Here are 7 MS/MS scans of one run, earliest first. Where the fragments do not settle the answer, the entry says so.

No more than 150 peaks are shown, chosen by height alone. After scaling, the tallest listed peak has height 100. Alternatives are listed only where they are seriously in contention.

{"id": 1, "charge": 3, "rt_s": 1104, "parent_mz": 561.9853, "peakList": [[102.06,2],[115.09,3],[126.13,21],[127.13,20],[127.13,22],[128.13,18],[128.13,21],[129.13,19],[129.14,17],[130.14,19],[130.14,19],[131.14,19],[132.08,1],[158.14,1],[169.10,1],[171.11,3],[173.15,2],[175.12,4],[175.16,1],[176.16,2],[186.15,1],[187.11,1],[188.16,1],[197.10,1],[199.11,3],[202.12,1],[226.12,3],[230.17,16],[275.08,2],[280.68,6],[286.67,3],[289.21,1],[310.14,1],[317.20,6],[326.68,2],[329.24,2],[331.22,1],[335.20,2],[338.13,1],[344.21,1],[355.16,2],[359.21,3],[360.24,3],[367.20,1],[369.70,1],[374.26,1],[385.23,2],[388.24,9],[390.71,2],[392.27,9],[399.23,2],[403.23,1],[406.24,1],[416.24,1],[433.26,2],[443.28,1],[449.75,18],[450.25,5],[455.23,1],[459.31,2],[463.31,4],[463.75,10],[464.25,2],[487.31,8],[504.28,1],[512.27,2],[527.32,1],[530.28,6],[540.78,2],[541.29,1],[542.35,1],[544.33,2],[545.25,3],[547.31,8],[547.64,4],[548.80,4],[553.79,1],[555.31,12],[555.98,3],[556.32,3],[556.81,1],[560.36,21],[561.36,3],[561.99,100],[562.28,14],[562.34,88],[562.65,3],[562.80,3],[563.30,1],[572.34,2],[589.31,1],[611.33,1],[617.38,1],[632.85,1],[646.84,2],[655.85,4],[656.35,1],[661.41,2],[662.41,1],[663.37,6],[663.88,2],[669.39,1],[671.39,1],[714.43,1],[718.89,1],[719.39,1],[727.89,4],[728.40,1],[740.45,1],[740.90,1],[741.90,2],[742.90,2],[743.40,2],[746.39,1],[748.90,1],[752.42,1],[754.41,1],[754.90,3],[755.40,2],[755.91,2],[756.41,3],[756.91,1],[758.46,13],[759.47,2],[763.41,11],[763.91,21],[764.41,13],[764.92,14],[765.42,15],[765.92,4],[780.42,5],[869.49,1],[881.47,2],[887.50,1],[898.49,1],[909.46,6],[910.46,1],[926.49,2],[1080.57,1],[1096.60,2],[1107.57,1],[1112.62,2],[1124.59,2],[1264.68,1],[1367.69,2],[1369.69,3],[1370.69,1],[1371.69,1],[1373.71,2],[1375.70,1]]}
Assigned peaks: no assignments
What it could be: no reliable match

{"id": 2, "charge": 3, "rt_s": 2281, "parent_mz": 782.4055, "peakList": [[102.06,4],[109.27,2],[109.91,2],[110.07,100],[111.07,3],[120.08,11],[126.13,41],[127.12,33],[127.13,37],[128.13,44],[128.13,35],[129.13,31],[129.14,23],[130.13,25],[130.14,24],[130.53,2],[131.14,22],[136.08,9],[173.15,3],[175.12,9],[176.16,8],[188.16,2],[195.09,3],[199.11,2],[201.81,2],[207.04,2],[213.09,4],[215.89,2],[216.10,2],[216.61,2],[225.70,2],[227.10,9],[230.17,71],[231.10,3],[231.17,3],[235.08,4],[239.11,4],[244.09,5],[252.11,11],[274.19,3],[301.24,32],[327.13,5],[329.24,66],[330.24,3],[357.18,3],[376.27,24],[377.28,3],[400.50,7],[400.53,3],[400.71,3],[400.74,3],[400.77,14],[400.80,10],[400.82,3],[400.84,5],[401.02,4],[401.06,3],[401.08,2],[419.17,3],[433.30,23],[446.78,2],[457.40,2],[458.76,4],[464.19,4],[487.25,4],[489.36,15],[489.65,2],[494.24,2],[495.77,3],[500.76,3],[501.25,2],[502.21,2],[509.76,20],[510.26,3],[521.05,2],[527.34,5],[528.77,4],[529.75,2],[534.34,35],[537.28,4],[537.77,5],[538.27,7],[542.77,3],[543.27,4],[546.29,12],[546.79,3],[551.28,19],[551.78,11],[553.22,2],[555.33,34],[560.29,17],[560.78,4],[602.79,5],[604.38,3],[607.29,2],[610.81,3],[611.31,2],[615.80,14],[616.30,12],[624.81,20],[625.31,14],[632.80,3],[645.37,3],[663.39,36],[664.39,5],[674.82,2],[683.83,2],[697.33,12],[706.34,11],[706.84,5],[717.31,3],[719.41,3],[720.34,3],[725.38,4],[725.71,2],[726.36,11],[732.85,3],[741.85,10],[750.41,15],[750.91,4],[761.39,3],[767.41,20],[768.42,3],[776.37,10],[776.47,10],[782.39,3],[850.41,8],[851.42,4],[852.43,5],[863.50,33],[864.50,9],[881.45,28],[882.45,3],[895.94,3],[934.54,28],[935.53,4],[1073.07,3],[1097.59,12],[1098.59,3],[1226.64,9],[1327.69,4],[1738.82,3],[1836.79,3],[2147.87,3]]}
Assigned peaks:
- imm(E), 102.06
- imm(H), 110.07
- imm(H) 13C, 111.07
- reporter ion, 126.13
- reporter ion, 127.12
- reporter ion, 127.13
- reporter ion, 128.13
- reporter ion, 128.13
- reporter ion, 129.13
- reporter ion, 129.14
- reporter ion, 130.13
- reporter ion, 130.14
- reporter ion, 131.14
- imm(Y), 136.08
- int(PE-CO), 199.11
- int(PN[+0.9840]), 213.09
- int(PE), 227.10
- whole tag, 230.17
- int(TE), 231.10
- whole tag 13C, 231.17
- int(HT), 239.11
- int(NH), 252.11
- a1, 301.24
- int(PN[+0.9840]N), 327.13
- b1, 329.24
- b1 13C, 330.24
- y1, 376.27
- y1 13C, 377.28
- y2, 433.30
- int(PN[+0.9840]NH), 464.19
- b7-H2O(2+), 500.76
- b7-NH3(2+), 501.25
- b7(2+), 509.76
- b7(2+) 13C, 510.26
- a3, 527.34
- y3, 534.34
- b8-H2O(2+), 551.28
- int(PEPN[+0.9840]N), 553.22
- b3, 555.33
- b8(2+), 560.29
- b8(2+) 13C, 560.78
- b9-H2O(2+), 615.80
- b9-H2O(2+) 13C, 616.30
- b9(2+), 624.81
- b9(2+) 13C, 625.31
- y4-H2O, 645.37
- y4, 663.39
- y4 13C, 664.39
- b10-H2O(2+), 697.33
- b10(2+), 706.34
- b10(2+) 13C, 706.84
- b11-H2O(2+), 732.85
- b11(2+), 741.85
- b5, 767.41
- b5 13C, 768.42
- b12-H2O(2+), 776.37
- y5, 776.47
- y6, 863.50
- y6 13C, 864.50
- b6, 881.45
- b6 13C, 882.45
- y14(2+), 895.94
- y7, 934.54
- y7 13C, 935.53
- y8, 1097.59
- y8 13C, 1098.59
- y9, 1226.64
- y10, 1327.69
What it could be:
1. [+229.1629]-VPEPN[+0.9840]NHTEYASIETGK[+229.1629]: 95%
Share of listed intensity explained: 78%

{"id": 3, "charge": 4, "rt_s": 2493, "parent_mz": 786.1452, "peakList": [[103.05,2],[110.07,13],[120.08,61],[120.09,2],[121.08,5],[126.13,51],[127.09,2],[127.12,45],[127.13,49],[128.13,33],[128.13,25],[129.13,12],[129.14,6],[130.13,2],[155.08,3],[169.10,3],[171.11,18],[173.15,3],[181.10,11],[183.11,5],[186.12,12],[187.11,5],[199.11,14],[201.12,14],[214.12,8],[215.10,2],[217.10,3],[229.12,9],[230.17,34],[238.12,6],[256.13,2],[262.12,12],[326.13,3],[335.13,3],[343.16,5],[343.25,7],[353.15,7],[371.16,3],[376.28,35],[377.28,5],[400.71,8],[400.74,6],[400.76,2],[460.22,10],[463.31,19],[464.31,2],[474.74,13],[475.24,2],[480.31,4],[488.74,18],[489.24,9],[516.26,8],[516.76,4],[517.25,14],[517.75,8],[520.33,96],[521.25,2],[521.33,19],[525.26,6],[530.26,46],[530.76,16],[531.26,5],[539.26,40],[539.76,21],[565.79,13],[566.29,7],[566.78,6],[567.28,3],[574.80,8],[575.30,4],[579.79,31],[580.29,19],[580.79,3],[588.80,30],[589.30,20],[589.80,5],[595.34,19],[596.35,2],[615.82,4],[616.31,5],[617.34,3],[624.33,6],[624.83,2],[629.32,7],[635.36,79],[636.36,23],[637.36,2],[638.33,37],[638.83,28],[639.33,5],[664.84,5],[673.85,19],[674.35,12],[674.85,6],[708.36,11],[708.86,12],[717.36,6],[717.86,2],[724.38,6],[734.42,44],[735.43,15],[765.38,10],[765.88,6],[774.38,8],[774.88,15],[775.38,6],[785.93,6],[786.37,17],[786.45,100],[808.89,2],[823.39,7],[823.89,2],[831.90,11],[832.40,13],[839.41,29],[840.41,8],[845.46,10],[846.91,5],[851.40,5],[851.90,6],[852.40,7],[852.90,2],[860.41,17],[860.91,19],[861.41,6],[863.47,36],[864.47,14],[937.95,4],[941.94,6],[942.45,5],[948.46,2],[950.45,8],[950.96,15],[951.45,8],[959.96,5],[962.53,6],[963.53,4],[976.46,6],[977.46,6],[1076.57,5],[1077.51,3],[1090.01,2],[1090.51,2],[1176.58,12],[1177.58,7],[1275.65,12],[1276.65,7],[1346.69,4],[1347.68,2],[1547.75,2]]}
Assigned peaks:
- imm(H), 110.07
- imm(F), 120.08
- imm(F) 13C, 121.08
- reporter ion, 126.13
- int(GP-CO), 127.09
- reporter ion, 127.12
- reporter ion, 127.13
- reporter ion, 128.13
- reporter ion, 128.13
- reporter ion, 129.13
- reporter ion, 129.14
- reporter ion, 130.13
- int(GP), 155.08
- int(VA), 171.11
- int(PT-H2O), 181.10
- int(TV-H2O), 183.11
- int(NV-CO), 186.12
- int(VD-CO), 187.11
- int(PT), 199.11
- int(TV), 201.12
- int(NV), 214.12
- int(VD), 215.10
- int(VE), 229.12
- whole tag, 230.17
- int(GPT-H2O), 238.12
- int(GPT), 256.13
- int(FN), 262.12
- int(NVE), 343.16
- b1, 343.25
- int(N[+0.9840]GPT), 371.16
- y1, 376.28
- y1 13C, 377.28
- int(PTFN), 460.22
- y2, 463.31
- y2 13C, 464.31
- b2, 480.31
- b6(2+), 488.74
- b6(2+) 13C, 489.24
- y3, 520.33
- y3 13C, 521.33
- b7-H2O(2+), 530.26
- b7-H2O(2+) 13C, 530.76
- b7-H2O(2+) 13C2, 531.26
- b7(2+), 539.26
- b7(2+) 13C, 539.76
- b8-H2O(2+), 579.79
- b8-H2O(2+) 13C, 580.29
- b8-H2O(2+) 13C2, 580.79
- b8(2+), 588.80
- b8(2+) 13C, 589.30
- b8(2+) 13C2, 589.80
- b3, 595.34
- b3 13C, 596.35
- y4-H2O, 617.34
- b9-H2O(2+), 629.32
- y4, 635.36
- y4 13C, 636.36
- y4 13C2, 637.36
- b9(2+), 638.33
- b9(2+) 13C, 638.83
- b9(2+) 13C2, 639.33
- b10-H2O(2+), 664.84
- b10(2+), 673.85
- b10(2+) 13C, 674.35
- b10(2+) 13C2, 674.85
- b11-H2O(2+), 708.36
- b11-H2O(2+) 13C, 708.86
- b11(2+), 717.36
- b11(2+) 13C, 717.86
- b4, 724.38
- y5, 734.42
- y5 13C, 735.43
- b12-H2O(2+), 765.38
- b12-H2O(2+) 13C, 765.88
- b12(2+), 774.38
- b12(2+) 13C, 774.88
- b12(2+) 13C2, 775.38
- b13-NH3(2+), 823.39
- b13-NH3(2+) 13C, 823.89
- b13(2+), 831.90
- b13(2+) 13C, 832.40
- b5, 839.41
- b5 13C, 840.41
- y6-H2O, 845.46
- b14-H2O(2+), 851.40
- b14(2+), 860.41
- b14(2+) 13C, 860.91
- b14(2+) 13C2, 861.41
- y6, 863.47
- y6 13C, 864.47
- b16-H2O(2+), 950.45
- b16-H2O(2+) 13C, 950.96
- b16-H2O(2+) 13C2, 951.45
- y7, 962.53
- y7 13C, 963.53
- b6, 976.46
- b6 13C, 977.46
- y8, 1076.57
- b7, 1077.51
- b18(2+), 1090.01
- b18(2+) 13C, 1090.51
- b8, 1176.58
- b8 13C, 1177.58
- b9, 1275.65
- b10, 1346.69
- b10 13C, 1347.68
- b12, 1547.75
What it could be:
1. [+229.1629]-LHDEDHTVVASNN[+0.9840]GPTFNVEVDGSK[+229.1629] picked at isotope +1: 75%
2. [+229.1629]-LHDEDHTVVASN[+0.9840]NGPTFNVEVDGSK[+229.1629] picked at isotope +1: 10%
Species: Rattus norvegicus

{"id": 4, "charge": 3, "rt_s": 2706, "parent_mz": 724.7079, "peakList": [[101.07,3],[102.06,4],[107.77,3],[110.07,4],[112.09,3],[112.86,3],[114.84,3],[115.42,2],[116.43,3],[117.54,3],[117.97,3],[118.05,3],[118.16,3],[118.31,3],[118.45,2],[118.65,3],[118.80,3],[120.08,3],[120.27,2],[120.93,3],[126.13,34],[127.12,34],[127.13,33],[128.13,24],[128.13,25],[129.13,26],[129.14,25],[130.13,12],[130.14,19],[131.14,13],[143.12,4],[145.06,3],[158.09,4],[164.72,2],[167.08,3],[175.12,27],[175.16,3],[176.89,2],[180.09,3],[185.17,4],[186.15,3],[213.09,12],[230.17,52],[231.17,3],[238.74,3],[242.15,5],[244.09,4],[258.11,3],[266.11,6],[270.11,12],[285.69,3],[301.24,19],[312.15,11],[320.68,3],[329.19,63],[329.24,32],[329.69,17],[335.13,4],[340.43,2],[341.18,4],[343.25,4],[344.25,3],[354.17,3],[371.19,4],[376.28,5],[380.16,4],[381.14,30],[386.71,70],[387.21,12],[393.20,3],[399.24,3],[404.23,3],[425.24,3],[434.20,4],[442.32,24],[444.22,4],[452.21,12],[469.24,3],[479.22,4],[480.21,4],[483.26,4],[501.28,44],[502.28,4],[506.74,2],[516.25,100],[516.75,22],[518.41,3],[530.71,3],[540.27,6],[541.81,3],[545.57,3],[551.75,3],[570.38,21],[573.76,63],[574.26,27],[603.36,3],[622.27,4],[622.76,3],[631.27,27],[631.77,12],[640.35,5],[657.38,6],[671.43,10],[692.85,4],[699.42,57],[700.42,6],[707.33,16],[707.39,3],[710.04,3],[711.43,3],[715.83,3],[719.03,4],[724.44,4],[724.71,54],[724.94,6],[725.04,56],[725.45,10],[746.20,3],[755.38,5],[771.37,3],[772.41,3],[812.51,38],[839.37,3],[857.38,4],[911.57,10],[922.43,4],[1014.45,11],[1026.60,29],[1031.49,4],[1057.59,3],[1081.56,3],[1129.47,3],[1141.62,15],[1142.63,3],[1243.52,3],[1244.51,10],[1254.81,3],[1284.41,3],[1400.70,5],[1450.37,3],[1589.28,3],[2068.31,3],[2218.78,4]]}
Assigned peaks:
- imm(Q), 101.07
- imm(E), 102.06
- imm(R-NH3), 112.09
- reporter ion, 126.13
- reporter ion, 127.12
- reporter ion, 127.13
- reporter ion, 128.13
- reporter ion, 128.13
- reporter ion, 129.13
- reporter ion, 129.14
- reporter ion, 130.13
- reporter ion, 130.14
- reporter ion, 131.14
- int(GS), 145.06
- y1-NH3, 158.09
- y1, 175.12
- whole tag, 230.17
- whole tag 13C, 231.17
- int(LQ), 242.15
- int(QE), 258.11
- a1, 301.24
- y6-NH3(2+), 320.68
- y6(2+), 329.19
- b1, 329.24
- y6(2+) 13C, 329.69
- int(LQE), 371.19
- y7(2+), 386.71
- y7(2+) 13C, 387.21
- y4, 404.23
- b2, 442.32
- y8(2+), 444.22
- y9-NH3(2+), 479.22
- y5-H2O, 483.26
- y5, 501.28
- y5 13C, 502.28
- y10(2+), 516.25
- y10(2+) 13C, 516.75
- b3, 570.38
- y11(2+), 573.76
- y11(2+) 13C, 574.26
- y12-H2O(2+), 622.27
- y12-NH3(2+), 622.76
- y12(2+), 631.27
- y12(2+) 13C, 631.77
- y6-NH3, 640.35
- y6, 657.38
- a4, 671.43
- b4, 699.42
- b4 13C, 700.42
- precursor-NH3(3+), 719.03
- precursor(3+), 724.71
- precursor(3+) 13C, 725.04
- y7-NH3, 755.38
- y7, 772.41
- b5, 812.51
- y16-NH3(2+), 857.38
- b6, 911.57
- y17(2+), 922.43
- y10-NH3, 1014.45
- b7, 1026.60
- y10, 1031.49
- b8, 1141.62
- b8 13C, 1142.63
- y12-H2O, 1243.52
- y12-NH3, 1244.51
- b11, 1400.70
What it could be:
1. [+229.1629]-VLQELVN[+0.9840]DGSDDRPAGTR: 99%
Share of listed intensity explained: 80%; Species: Rattus norvegicus

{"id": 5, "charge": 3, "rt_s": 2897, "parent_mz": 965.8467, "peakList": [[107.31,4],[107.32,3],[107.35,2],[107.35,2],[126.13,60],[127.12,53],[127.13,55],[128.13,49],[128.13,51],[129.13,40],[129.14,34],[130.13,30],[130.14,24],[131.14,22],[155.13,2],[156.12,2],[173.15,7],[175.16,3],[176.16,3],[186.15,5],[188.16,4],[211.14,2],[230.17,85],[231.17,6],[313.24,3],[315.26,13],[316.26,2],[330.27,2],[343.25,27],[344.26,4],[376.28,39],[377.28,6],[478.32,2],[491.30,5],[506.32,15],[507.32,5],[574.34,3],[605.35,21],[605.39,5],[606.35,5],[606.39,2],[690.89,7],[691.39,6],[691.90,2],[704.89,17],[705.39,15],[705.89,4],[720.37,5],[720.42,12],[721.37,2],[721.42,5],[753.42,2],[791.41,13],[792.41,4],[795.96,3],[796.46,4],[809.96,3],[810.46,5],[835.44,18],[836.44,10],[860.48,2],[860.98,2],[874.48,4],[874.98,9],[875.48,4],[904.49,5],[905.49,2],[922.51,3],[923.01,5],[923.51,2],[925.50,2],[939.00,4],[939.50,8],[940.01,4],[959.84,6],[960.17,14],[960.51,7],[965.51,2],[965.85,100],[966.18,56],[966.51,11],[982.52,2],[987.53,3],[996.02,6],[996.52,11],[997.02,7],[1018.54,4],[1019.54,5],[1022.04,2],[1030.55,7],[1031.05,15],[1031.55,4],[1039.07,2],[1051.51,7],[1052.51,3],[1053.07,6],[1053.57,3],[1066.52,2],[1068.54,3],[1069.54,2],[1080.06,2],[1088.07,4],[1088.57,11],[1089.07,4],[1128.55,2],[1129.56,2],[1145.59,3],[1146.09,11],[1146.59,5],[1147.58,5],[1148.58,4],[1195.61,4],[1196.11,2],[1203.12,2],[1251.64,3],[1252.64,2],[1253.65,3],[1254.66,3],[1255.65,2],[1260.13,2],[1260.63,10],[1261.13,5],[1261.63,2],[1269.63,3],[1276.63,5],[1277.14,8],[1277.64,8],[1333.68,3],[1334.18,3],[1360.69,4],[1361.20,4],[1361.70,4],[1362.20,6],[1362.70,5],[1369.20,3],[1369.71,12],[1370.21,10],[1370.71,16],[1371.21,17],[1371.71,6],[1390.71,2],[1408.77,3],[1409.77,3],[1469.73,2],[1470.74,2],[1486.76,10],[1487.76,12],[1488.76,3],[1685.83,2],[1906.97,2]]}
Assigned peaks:
- reporter ion, 126.13
- reporter ion, 127.12
- reporter ion, 127.13
- reporter ion, 128.13
- reporter ion, 128.13
- reporter ion, 129.13
- reporter ion, 129.14
- reporter ion, 130.13
- reporter ion, 130.14
- reporter ion, 131.14
- int(PL), 211.14
- whole tag, 230.17
- whole tag 13C, 231.17
- a1, 315.26
- a1 13C, 316.26
- b1, 343.25
- b1 13C, 344.26
- y1, 376.28
- y1 13C, 377.28
- a2, 478.32
- y2, 491.30
- b2, 506.32
- b2 13C, 507.32
- int(SEK[+229.1629]), 574.34
- y3, 605.35
- b3, 605.39
- y3 13C, 606.35
- b3 13C, 606.39
- b8(2+), 704.89
- b8(2+) 13C, 705.39
- b8(2+) 13C2, 705.89
- y4, 720.37
- y4 13C, 721.37
- b9(2+), 753.42
- y5, 791.41
- y5 13C, 792.41
- b10(2+), 809.96
- b10(2+) 13C, 810.46
- b5, 835.44
- b5 13C, 836.44
- b11(2+), 874.48
- b11(2+) 13C, 874.98
- b11(2+) 13C2, 875.48
- y6, 904.49
- y6 13C, 905.49
- y12(2+), 922.51
- y12(2+) 13C, 923.01
- y12(2+) 13C2, 923.51
- b12(2+), 939.00
- b12(2+) 13C, 939.50
- b12(2+) 13C2, 940.01
- precursor-NH3(3+), 959.84
- precursor-NH3(3+) 13C, 960.17
- precursor-NH3(3+) 13C2, 960.51
- precursor(3+), 965.51
- precursor(3+) 13C, 965.85
- precursor(3+) 13C2, 966.18
- precursor(3+) 13C3, 966.51
- b13(2+), 996.02
- b13(2+) 13C, 996.52
- b13(2+) 13C2, 997.02
- y7, 1018.54
- y7 13C, 1019.54
- y14-NH3(2+), 1022.04
- y14(2+), 1030.55
- y14(2+) 13C, 1031.05
- y14(2+) 13C2, 1031.55
- b7, 1051.51
- b7 13C, 1052.51
- b15(2+), 1088.07
- b15(2+) 13C, 1088.57
- b15(2+) 13C2, 1089.07
- y8-H2O, 1129.56
- b16(2+), 1145.59
- b16(2+) 13C, 1146.09
- b16(2+) 13C2, 1146.59
- y8, 1147.58
- y8 13C, 1148.58
- b18(2+), 1260.13
- b18(2+) 13C, 1260.63
- b18(2+) 13C2, 1261.13
- b18(2+) 13C3, 1261.63
- y9, 1276.63
- y9 13C, 1277.64
- b8, 1408.77
- b8 13C, 1409.77
- y11-NH3, 1469.73
- y11-NH3 13C, 1470.74
- y11, 1486.76
- y11 13C, 1487.76
- y11 13C2, 1488.76
What it could be:
1. [+229.1629]-LYVDDSEK[+229.1629]PLEENLADNDK[+229.1629] picked at isotope +1: 99%
Share of listed intensity explained: 83%

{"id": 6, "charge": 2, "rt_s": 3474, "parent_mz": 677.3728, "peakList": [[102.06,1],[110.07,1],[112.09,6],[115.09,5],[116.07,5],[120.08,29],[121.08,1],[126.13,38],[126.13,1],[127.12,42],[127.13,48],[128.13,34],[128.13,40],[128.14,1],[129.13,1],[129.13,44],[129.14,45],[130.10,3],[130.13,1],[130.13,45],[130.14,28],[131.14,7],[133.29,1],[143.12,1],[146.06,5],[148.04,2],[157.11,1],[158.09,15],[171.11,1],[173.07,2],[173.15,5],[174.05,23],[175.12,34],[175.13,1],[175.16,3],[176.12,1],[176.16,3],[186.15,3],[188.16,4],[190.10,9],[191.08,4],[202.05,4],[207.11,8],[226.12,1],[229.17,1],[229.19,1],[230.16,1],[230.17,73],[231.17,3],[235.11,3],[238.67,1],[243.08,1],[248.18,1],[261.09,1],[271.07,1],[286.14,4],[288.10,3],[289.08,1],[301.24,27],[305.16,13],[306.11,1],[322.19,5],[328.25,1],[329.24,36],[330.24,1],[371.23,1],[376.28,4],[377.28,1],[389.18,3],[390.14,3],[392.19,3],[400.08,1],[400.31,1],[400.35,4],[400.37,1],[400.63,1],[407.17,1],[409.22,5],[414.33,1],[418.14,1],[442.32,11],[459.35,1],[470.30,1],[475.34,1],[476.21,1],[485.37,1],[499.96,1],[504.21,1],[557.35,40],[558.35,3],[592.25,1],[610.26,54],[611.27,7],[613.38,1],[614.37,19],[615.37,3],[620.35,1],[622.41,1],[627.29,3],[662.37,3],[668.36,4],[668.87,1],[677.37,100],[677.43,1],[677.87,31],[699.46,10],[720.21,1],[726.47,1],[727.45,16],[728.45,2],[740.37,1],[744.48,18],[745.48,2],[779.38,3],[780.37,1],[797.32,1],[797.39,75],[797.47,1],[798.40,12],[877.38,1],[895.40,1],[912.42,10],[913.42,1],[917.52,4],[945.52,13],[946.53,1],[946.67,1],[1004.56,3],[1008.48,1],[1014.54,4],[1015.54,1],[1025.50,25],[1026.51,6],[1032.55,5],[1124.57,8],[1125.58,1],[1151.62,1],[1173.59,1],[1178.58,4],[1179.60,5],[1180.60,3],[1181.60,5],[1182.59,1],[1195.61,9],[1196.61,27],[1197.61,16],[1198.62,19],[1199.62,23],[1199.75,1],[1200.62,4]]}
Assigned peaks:
- imm(R-NH3), 112.09
- imm(F), 120.08
- imm(F) 13C, 121.08
- reporter ion, 126.13
- reporter ion, 126.13
- reporter ion, 127.12
- reporter ion, 127.13
- reporter ion, 128.13
- reporter ion, 128.13
- reporter ion, 128.14
- reporter ion, 129.13
- reporter ion, 129.13
- reporter ion, 129.14
- reporter ion, 130.13
- reporter ion, 130.13
- reporter ion, 130.14
- reporter ion, 131.14
- int(GL-CO), 143.12
- y1-H2O, 157.11
- y1-NH3, 158.09
- int(GL), 171.11
- y1, 175.12
- y1 13C, 176.12
- int(SF-CO), 207.11
- whole tag, 230.17
- whole tag 13C, 231.17
- int(SF), 235.11
- int(LDG), 286.14
- int(W[+31.9898]S-H2O), 288.10
- a1, 301.24
- y2-NH3, 305.16
- int(W[+31.9898]S), 306.11
- y2, 322.19
- b1, 329.24
- b1 13C, 330.24
- int(GLW[+31.9898]), 389.18
- y3-NH3, 392.19
- y3, 409.22
- a2, 414.33
- b2, 442.32
- int(GLW[+31.9898]S), 476.21
- int(DGLW[+31.9898]), 504.21
- b3, 557.35
- b3 13C, 558.35
- y4-NH3, 610.26
- y4-NH3 13C, 611.27
- b4, 614.37
- b4 13C, 615.37
- y4, 627.29
- precursor-H2O(2+), 668.36
- precursor-H2O(2+) 13C, 668.87
- precursor(2+), 677.37
- precursor(2+) 13C, 677.87
- a5, 699.46
- b5, 727.45
- b5 13C, 728.45
- y5, 740.37
- y6-H2O, 779.38
- y6-NH3, 780.37
- y6, 797.39
- y6 13C, 798.40
- y7-NH3, 895.40
- y7, 912.42
- y7 13C, 913.42
- a6, 917.52
- b6, 945.52
- b6 13C, 946.53
- a7, 1004.56
- y8-NH3, 1008.48
- b7-H2O, 1014.54
- b7-H2O 13C, 1015.54
- y8, 1025.50
- y8 13C, 1026.51
- b7, 1032.55
What it could be:
1. [+229.1629]-VLDGLW[+31.9898]SFR: 90%
Share of listed intensity explained: 80%; Species: Rattus norvegicus

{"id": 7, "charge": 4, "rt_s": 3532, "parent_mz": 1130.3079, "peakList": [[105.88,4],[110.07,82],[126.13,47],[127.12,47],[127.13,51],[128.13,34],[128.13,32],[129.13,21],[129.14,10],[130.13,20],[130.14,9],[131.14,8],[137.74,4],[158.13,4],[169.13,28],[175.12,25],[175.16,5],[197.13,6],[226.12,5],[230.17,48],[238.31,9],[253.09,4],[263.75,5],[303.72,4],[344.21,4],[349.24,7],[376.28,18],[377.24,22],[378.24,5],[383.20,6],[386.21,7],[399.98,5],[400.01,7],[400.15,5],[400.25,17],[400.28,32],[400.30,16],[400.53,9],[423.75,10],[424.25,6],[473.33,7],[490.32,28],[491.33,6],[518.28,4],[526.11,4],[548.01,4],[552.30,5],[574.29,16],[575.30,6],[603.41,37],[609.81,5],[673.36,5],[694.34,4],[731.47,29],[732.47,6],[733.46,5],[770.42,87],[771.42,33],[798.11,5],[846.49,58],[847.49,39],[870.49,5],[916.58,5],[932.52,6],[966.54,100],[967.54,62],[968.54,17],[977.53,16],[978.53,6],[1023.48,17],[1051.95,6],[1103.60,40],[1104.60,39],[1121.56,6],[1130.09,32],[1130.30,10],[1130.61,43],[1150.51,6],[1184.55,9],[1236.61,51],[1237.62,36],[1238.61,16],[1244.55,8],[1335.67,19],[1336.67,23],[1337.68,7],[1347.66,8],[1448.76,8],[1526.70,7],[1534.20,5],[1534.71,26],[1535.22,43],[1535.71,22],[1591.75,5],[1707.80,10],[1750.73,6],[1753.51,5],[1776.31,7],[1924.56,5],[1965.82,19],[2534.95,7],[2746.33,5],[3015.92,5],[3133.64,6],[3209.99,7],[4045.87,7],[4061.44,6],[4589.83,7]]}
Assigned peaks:
- imm(H), 110.07
- reporter ion, 126.13
- reporter ion, 127.12
- reporter ion, 127.13
- reporter ion, 128.13
- reporter ion, 128.13
- reporter ion, 129.13
- reporter ion, 129.14
- reporter ion, 130.13
- reporter ion, 130.14
- reporter ion, 131.14
- int(PV-CO), 169.13
- y1, 175.12
- int(PV), 197.13
- int(PQ), 226.12
- whole tag, 230.17
- int(DH), 253.09
- a1, 349.24
- b1, 377.24
- b1 13C, 378.24
- y3-NH3, 383.20
- b2, 490.32
- b2 13C, 491.33
- y10(2+), 552.30
- y5, 574.29
- y5 13C, 575.30
- b3, 603.41
- y11(2+), 609.81
- y6, 673.36
- b4, 731.47
- b4 13C, 732.47
- b4 13C2, 733.46
- y7, 770.42
- y7 13C, 771.42
- b5, 846.49
- b5 13C, 847.49
- y9, 966.54
- y9 13C, 967.54
- y9 13C2, 968.54
- b6, 977.53
- b6 13C, 978.53
- y10, 1103.60
- y10 13C, 1104.60
- b9, 1236.61
- b9 13C, 1237.62
- b9 13C2, 1238.61
- b10, 1335.67
- b10 13C, 1336.67
- b10 13C2, 1337.68
- b11, 1448.76
- y25(2+), 1534.20
- y25(2+) 13C, 1534.71
- y25(2+) 13C2, 1535.22
- y25(2+) 13C3, 1535.71
What it could be:
1. [+229.1629]-FILQDMGSDVIPEDEDEK[+229.1629]GDLYDDVDHPVPVSSPQR picked at isotope +3: 90%
Share of listed intensity explained: 75%; Species: Rattus norvegicus

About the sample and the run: The material is from Rattus norvegicus. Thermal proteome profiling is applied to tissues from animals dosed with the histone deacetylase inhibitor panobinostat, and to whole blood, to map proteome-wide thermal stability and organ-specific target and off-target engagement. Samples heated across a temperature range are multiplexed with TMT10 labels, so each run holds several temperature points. Digestion was done with trypsin. Measured on Q Exactive (HCD).